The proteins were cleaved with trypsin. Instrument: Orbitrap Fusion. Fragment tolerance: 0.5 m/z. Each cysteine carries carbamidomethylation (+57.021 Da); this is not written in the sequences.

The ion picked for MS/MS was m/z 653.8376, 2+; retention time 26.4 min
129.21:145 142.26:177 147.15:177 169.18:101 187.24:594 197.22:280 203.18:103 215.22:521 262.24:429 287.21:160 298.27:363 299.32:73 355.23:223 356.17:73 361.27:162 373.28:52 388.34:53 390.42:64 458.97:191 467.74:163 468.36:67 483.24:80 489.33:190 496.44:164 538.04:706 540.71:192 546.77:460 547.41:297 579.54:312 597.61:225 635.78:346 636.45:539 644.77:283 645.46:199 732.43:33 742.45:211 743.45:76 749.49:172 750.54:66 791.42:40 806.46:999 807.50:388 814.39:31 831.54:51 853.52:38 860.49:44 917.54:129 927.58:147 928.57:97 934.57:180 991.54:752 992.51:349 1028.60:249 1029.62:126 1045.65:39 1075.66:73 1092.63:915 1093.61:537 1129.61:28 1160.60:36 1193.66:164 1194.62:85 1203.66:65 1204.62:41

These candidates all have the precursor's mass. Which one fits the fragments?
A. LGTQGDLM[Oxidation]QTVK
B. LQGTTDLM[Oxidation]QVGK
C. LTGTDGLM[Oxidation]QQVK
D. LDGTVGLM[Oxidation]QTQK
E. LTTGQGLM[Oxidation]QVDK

(E)
The matched b and y ions number 4 for A, 6 for B, 10 for C, 4 for D and 19 for E.

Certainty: 99%
Assigned peaks:
| m/z | ion |
|---|---|
| 147.15 | y(1) |
| 262.24 | y(2) |
| 361.27 | y(3) |
| 489.33 | y(4) |
| 636.45 | y(5) |
| 749.49 | y(6) |
| 806.46 | y(7) |
| 934.57 | y(8) |
| 467.74 | y(8)++ |
| 991.54 | y(9) |
| 496.44 | y(9)++ |
| 1092.63 | y(10) |
| 546.77 | y(10)++ |
| 1193.66 | y(11) |
| 597.61 | y(11)++ |
| 215.22 | b(2) |
| 373.28 | b(4) |
| 1045.65 | b(10) |
| 1160.60 | b(11) |
| 129.21 | y(1)-H2O |
| 732.43 | y(6)-NH3 |
| 917.54 | y(8)-NH3 |
| 458.97 | y(8)-H2O++ |
| 1075.66 | y(10)-NH3 |
| 197.22 | b(2)-H2O |
| 298.27 | b(3)-H2O |
| 355.23 | b(4)-H2O |
| 483.24 | b(5)-H2O |
| 1028.60 | b(10)-NH3 |
| 187.24 | a(2) |
| 644.77 | precursor-H2O++ |
| 356.17 | b(4)-H2O iso1 |
| 750.54 | y(6) iso1 |
| 807.50 | y(7) iso1 |
| 992.51 | y(9) iso1 |
| 1029.62 | b(10)-NH3 iso1 |
| 1093.61 | y(10) iso1 |
| 1194.62 | y(11) iso1 |